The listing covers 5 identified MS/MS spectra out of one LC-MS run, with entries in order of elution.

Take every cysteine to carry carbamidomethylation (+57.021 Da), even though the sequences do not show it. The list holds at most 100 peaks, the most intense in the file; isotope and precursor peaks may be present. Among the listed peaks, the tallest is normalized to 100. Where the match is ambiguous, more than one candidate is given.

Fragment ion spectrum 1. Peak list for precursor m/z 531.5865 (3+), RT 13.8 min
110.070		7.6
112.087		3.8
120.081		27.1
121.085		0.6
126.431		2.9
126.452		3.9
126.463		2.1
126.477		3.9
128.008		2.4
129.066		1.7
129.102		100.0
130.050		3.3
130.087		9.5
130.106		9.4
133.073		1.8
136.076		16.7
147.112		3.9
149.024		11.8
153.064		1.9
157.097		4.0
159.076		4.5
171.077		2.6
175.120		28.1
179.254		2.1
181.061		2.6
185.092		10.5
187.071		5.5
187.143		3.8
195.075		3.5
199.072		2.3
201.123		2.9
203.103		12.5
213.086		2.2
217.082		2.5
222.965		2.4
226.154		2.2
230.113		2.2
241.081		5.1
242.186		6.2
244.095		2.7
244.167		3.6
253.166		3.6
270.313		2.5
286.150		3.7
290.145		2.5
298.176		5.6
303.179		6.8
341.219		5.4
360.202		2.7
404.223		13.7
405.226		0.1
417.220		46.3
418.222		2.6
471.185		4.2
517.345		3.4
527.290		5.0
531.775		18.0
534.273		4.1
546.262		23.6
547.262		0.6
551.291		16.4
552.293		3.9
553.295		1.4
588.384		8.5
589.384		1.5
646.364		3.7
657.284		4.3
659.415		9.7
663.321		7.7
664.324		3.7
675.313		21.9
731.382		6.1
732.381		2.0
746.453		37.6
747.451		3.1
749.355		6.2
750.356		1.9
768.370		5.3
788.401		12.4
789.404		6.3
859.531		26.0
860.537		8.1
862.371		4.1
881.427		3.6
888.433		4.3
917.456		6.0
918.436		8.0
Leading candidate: LREAGFGGEEEGGGAR selected as M+1
How sure: confident
Modified residues: none
Molecular formula: C65H102N22O25
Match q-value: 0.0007
From protein: Leucine carboxyl methyltransferase 1 (SMACR_01830, A0A8S9A774)
Protein's organism: Sordaria macrospora
Peak labels: 112.09 -> immonium R-NH3 | 120.08 -> immonium F | 121.09 -> immonium F isotope | 175.12 -> y1 | 244.10 -> internal-GGE | 253.17 -> b2-NH3 | 286.15 -> y3-NH3 | 303.18 -> y3 | 360.20 -> y4 | 417.22 -> y5 | 418.22 -> y5 isotope | 527.29 -> b5 | 546.26 -> y6 | 547.26 -> y6 isotope | 657.28 -> y7-H2O | 675.31 -> y7 | 731.38 -> b7 | 732.38 -> b7 isotope | 788.40 -> b8 | 789.40 -> b8 isotope | 917.46 -> b9

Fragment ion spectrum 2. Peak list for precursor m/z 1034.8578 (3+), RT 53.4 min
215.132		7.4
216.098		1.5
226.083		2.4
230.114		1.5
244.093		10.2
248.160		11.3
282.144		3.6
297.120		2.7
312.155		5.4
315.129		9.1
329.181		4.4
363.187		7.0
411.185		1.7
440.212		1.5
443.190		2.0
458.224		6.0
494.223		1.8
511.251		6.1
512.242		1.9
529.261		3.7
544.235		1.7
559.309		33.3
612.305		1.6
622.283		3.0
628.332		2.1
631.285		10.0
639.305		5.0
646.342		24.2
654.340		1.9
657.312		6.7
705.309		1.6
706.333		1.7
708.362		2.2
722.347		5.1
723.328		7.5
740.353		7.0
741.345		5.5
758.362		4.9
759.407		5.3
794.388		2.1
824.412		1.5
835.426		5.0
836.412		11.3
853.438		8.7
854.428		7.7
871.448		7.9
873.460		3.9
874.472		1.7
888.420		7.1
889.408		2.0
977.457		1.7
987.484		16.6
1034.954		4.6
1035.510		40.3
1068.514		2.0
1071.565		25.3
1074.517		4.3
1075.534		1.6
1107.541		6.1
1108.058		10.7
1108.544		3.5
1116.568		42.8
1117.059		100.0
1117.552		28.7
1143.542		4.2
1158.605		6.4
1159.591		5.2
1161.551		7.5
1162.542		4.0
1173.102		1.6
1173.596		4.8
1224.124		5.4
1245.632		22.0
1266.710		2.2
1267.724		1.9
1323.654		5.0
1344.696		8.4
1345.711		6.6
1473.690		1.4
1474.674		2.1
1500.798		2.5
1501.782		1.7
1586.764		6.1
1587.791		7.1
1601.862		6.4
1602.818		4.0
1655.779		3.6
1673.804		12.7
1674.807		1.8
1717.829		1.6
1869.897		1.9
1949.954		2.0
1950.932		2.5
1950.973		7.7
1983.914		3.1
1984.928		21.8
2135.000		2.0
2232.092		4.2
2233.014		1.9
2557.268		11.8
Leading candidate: TLNEAQTLPPSPHDTGVVSSPTNISPVDTK
How sure: confident
Modified residues: none
Molecular formula: C133H216N36O49
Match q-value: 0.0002
From protein: PH domain-containing protein (SMACR_06313, A0A8S9A2Y7)
Protein's organism: Sordaria macrospora
Peak labels: 216.10 -> internal-TN | 226.08 -> internal-NE-H2O | 230.11 -> internal-QT | 244.09 -> internal-NE | 248.16 -> y2 | 282.14 -> internal-PPS | 297.12 -> internal-NEA-H2O | 312.16 -> b3-NH3 | 315.13 -> internal-NEA | 329.18 -> b3 | 363.19 -> y3 | 440.21 -> b4-H2O | 443.19 -> internal-NEAQ | 458.22 -> b4 | 511.25 -> b5-H2O | 512.24 -> b5-NH3 | 529.26 -> b5 | 559.31 -> y5 | 628.33 -> y6-H2O | 631.29 -> internal-PPSPHD | 639.31 -> b6-H2O | 646.34 -> y6 | 657.31 -> b6 | 740.35 -> b7-H2O | 741.35 -> b7-NH3 | 758.36 -> b7 | 853.44 -> b8-H2O | 854.43 -> b8-NH3 | 871.45 -> b8 | 873.46 -> y8 | 1071.57 -> y10 | 1107.54 -> y22-H2O 2+ | 1108.06 -> y22-NH3 2+ | 1116.57 -> y22 2+ | 1158.61 -> y11 | 1173.10 -> y23 2+ | 1245.63 -> y12 | 1344.70 -> y13 | 1500.80 -> y15 | 1950.97 -> y19 | 2232.09 -> y22 | 2557.27 -> y25-NH3

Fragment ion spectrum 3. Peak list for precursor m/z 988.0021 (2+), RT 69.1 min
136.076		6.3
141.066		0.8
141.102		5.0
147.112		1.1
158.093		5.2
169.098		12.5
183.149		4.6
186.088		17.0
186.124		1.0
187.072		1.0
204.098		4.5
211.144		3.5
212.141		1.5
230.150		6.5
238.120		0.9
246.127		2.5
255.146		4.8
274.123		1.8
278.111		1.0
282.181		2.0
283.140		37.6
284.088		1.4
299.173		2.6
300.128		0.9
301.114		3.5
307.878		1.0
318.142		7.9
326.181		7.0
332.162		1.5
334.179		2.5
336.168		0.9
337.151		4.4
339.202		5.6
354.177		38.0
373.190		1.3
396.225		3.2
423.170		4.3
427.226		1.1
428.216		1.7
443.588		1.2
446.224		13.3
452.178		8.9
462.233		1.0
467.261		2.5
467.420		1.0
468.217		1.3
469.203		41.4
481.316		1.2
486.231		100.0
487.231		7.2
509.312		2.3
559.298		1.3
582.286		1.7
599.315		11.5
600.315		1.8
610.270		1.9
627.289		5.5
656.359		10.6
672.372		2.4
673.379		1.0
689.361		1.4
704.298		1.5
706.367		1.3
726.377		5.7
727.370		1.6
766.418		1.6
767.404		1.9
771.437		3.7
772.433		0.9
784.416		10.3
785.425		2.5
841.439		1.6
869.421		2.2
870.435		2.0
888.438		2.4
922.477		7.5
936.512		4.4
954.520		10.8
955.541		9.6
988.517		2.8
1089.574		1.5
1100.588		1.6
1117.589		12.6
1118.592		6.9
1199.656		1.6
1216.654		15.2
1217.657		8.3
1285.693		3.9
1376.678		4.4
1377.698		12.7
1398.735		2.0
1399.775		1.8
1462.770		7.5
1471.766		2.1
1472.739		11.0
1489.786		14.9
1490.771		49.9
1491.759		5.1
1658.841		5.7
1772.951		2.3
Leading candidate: TKTDPIQGLYVCLPANAN
How sure: confident
Modified residues: only the fixed ones
Molecular formula: C86H139N23O28S
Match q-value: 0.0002
From protein: Uncharacterized protein (SMACR_07978, A0A8S8ZTL5)
Protein's organism: Sordaria macrospora
Peak labels: 136.08 -> immonium Y | 141.10 -> internal-PA-CO | 169.10 -> internal-PA | 183.15 -> internal-PI-CO | 186.09 -> y2-H2O | 187.07 -> y2-NH3 | 204.10 -> y2 | 211.14 -> internal-PI | 212.14 -> b2-H2O | 230.15 -> b2 | 246.13 -> internal-CL-CO | 274.12 -> internal-CL | 282.18 -> internal-LPA | 283.14 -> internal-PAN | 299.17 -> internal-IQG | 300.13 -> y3-H2O | 301.11 -> y3-NH3 | 318.14 -> y3 | 334.18 -> internal-GLY | 339.20 -> internal-PIQ | 354.18 -> internal-PANA | 373.19 -> internal-VCL | 396.23 -> internal-PIQG | 423.17 -> internal-YVC | 428.22 -> b4-H2O | 446.22 -> b4 | 462.23 -> internal-QGLY | 469.20 -> y5-NH3 | 486.23 -> y5 | 487.23 -> y5 isotope | 509.31 -> internal-PIQGL | 559.30 -> b10 2+ | 582.29 -> y6-NH3 | 599.32 -> y6 | 600.32 -> y6 isotope | 656.36 -> b6 | 672.37 -> internal-PIQGLY | 673.38 -> internal-PIQGLY isotope | 766.42 -> b7-H2O | 767.40 -> b7-NH3 | 784.42 -> b7 | 785.43 -> b7 isotope | 841.44 -> b8 | 936.51 -> b9-H2O | 954.52 -> b9 | 1117.59 -> b10 | 1118.59 -> b10 isotope | 1216.65 -> b11 | 1217.66 -> b11 isotope | 1376.68 -> b12 | 1471.77 -> b13-H2O | 1472.74 -> b13-NH3 | 1489.79 -> b13

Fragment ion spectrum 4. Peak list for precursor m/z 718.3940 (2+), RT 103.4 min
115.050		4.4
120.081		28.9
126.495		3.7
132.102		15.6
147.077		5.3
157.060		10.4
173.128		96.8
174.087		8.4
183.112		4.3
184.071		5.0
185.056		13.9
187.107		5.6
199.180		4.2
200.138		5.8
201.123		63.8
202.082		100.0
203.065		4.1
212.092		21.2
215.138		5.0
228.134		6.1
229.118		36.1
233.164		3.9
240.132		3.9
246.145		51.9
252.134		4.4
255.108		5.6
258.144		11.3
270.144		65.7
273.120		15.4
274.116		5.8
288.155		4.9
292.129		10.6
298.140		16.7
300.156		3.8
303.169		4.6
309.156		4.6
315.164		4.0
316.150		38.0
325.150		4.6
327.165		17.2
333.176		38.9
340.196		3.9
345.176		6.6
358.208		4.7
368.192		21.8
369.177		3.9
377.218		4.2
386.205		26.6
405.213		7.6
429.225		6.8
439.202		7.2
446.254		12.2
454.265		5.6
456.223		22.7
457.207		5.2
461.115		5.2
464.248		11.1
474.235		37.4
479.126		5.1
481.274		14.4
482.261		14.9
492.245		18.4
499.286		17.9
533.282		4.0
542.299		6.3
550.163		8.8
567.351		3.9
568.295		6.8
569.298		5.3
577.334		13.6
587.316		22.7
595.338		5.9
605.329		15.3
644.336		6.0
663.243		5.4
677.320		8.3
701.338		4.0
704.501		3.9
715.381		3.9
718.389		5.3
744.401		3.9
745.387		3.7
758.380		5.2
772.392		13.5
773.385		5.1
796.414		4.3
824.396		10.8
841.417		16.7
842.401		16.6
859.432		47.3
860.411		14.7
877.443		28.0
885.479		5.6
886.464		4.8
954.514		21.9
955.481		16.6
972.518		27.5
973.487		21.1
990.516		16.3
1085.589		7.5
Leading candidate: SLGSFIGNTLISNL
How sure: confident
Modified residues: none
Molecular formula: C64H106N16O21
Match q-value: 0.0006
From protein: WW domain-containing protein (SMACR_02435, A0A8S8ZQM9)
Protein's organism: Sordaria macrospora
Peak labels: 120.08 -> immonium F | 132.10 -> y1 | 173.13 -> a2 | 174.09 -> internal-SN-CO | 183.11 -> b2-H2O | 184.07 -> internal-SN-H2O | 201.12 -> b2 | 202.08 -> internal-SN | 215.14 -> internal-TL | 228.13 -> y2-H2O | 229.12 -> y2-NH3 | 240.13 -> b3-H2O | 246.15 -> y2 | 255.11 -> internal-GNT-H2O | 258.14 -> b3 | 273.12 -> internal-GNT | 274.12 -> internal-GSF-H2O | 292.13 -> internal-GSF | 315.16 -> y3-H2O | 316.15 -> y3-NH3 | 327.17 -> b4-H2O | 333.18 -> y3 | 345.18 -> b4 | 386.21 -> internal-IGNT | 405.21 -> internal-LGSF | 464.25 -> a5 | 474.24 -> b5-H2O | 492.25 -> b5 | 577.33 -> a6 | 587.32 -> b6-H2O | 605.33 -> b6 | 644.34 -> b7-H2O | 718.39 -> precursor 2+ | 758.38 -> b8-H2O | 859.43 -> b9-H2O | 860.41 -> b9-NH3 | 877.44 -> b9 | 972.52 -> b10-H2O | 990.52 -> b10 | 1085.59 -> b11-H2O

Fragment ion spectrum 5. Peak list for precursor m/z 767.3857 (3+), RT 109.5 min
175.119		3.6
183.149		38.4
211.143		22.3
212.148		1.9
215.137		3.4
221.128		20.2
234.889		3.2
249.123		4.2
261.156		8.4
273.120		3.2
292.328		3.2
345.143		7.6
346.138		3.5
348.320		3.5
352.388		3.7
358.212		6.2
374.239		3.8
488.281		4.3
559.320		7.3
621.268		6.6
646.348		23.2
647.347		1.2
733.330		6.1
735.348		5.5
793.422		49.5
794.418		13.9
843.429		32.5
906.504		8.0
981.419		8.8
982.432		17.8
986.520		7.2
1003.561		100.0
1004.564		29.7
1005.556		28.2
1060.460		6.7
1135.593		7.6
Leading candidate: TFFGNAIDDLAMPLFSANLNK selected as M+1
How sure: confident
Modified residues: none
Molecular formula: C105H159N25O31S
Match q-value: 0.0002
From protein: Peptidase A1 domain-containing protein (SMACR_04949, A0A8S9A7X9)
Protein's organism: Sordaria macrospora
Peak labels: 183.15 -> internal-PL-CO | 211.14 -> internal-PL | 212.15 -> internal-PL isotope | 221.13 -> a2 | 249.12 -> b2 | 261.16 -> y2 | 273.12 -> internal-SAN | 358.21 -> internal-PLF | 374.24 -> y3 | 488.28 -> y4 | 559.32 -> y5 | 621.27 -> b6-NH3 | 646.35 -> y6 | 647.35 -> y6 isotope | 793.42 -> y7 | 794.42 -> y7 isotope | 906.50 -> y8 | 981.42 -> b9 | 986.52 -> y9-NH3 | 1003.56 -> y9 | 1004.56 -> y9 isotope

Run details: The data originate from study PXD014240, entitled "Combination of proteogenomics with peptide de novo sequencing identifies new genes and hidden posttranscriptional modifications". This one is from Sordaria macrospora. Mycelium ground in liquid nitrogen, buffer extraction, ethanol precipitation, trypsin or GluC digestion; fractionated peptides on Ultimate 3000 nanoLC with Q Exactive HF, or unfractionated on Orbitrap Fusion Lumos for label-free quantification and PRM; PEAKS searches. Sample details: strain: R19027 (wild type); genotype: wild type; genome: PRJNA391581; material: mycelium; time: 7 days; medium: BMM liquid medium; method: trypsin digestion, pH 8. The peptides result from digestion with trypsin.